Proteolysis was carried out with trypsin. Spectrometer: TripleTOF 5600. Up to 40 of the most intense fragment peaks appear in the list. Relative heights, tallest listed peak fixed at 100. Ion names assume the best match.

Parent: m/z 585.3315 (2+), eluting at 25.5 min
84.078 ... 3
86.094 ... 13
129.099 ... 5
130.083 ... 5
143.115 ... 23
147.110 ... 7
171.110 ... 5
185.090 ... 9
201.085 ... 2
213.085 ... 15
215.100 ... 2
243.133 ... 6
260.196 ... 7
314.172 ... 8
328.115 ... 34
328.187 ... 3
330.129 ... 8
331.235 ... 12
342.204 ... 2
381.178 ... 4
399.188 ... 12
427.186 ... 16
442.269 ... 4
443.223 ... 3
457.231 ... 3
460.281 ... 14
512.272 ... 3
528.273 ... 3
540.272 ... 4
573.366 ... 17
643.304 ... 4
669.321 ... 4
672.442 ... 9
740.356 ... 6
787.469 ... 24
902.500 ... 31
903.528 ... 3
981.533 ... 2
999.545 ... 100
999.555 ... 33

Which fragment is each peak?
147.110: y1 | 260.196: y2 | 331.235: y3 | 460.281: y4 | 573.366: y5 | 672.442: y6 | 787.469: y7 | 902.500: y8 | 999.545: y9 | 171.110: b2 | 130.083: y1-NH3 | 442.269: y4-H2O | 443.223: y8-NH3(2+) | 981.533: y9-H2O | 143.115: a2 | 185.090: PD-CO internal | 201.085: EA internal | 213.085: PD internal | 215.100: DV internal | 243.133: IE internal | 314.172: IEA internal | 328.115: PDD internal | 328.187: DVI internal | 330.129: DDV internal | 342.204: VIE internal | 427.186: PDDV internal | 457.231: DVIE internal | 540.272: PDDVI internal | 669.321: PDDVIE internal | 86.094: imm L/I

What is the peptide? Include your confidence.
GLPDDVIEALK 0.99